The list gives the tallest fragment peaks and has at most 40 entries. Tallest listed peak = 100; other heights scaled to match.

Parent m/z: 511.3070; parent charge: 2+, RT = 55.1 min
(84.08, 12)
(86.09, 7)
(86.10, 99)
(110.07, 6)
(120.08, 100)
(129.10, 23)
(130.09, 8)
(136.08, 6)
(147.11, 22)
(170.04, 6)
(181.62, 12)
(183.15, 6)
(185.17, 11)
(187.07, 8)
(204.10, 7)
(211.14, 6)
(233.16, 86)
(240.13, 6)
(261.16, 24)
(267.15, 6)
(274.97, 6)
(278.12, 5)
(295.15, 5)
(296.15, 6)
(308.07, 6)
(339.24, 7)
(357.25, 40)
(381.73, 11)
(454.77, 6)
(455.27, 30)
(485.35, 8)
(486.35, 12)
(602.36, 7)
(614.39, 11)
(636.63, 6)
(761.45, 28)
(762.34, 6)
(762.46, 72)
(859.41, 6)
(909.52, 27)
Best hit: LFFEKPIK - secure
Calculated mass: 1020.6008 Da; Error: -1.3 ppm; Order not fixed by the main ion series: P6-I7
Fragment annotation: 84.08 K-17 immonium, 86.10 L/I immonium, 120.08 F immonium, 129.10 y1-18, 130.09 y1-17, 147.11 y1, 183.15 internal PI-28, 211.14 internal PI, 233.16 a2, 261.16 b2, 339.24 y3-18, 357.25 y3, 454.77 y7^2, 485.35 y4, 614.39 y5, 761.45 y6

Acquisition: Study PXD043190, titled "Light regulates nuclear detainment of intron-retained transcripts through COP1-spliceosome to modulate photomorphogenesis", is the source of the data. Origin (species): Arabidopsis thaliana. Sample conditions: genotype: DCS1 overexpression (YFP tag); treatment: immunoprecipitation bait DCS1 (YFP tag). Proteolytic enzyme: trypsin. The fragmentation method was HCD, and the measurements were made on Orbitrap Fusion.